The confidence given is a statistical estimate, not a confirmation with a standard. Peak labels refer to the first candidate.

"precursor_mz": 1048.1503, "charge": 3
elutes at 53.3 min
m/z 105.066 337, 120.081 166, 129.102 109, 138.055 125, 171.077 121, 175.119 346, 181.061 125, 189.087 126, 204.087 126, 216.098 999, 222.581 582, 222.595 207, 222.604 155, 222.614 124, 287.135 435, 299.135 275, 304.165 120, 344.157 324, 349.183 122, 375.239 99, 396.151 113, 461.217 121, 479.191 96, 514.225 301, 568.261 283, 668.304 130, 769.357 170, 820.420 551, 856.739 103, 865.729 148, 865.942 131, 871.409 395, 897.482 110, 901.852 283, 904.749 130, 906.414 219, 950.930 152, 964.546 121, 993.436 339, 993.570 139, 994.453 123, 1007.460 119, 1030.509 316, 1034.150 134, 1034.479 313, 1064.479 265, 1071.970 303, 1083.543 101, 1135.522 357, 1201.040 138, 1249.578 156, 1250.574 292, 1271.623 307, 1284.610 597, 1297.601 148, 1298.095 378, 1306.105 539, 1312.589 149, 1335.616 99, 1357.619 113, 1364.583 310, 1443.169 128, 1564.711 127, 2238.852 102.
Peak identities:
120.081	immonium F
175.119	y1
216.098	b2
287.135	b3
344.157	b4
349.183	y3
514.225	b6-H2O
568.261	y11^2
668.304	y6
769.357	y7
906.414	y8
993.436	y9
1064.479	y10
1135.522	y11
1201.040	y22^2
1297.601	y24-NH3^2
1298.095	y24-NH3^2 isotope
1306.105	y24^2
1364.583	y13
1564.711	y15
Best match: SQAGSTPLTREN[+0.9840]STFSINDAASHTSTMSSR
Probability: 0.60
Also possible: SQAGSTPLTR[+0.9840]ENSTFSINDAASHTSTMSSR (confidence 0.35)
The site of the modification is ambiguous.
Protein match: Signal-induced proliferation-associated 1-like protein 1 (SIPA1L1, O43166)
Protein positions: 1400-1429

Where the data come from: organism=Homo sapiens. The sample: material: kidney tissue; method: LC-MS/MS, Q Exactive HF. Proteins were subjected to digestion with trypsin. The experiment used HCD for fragmentation.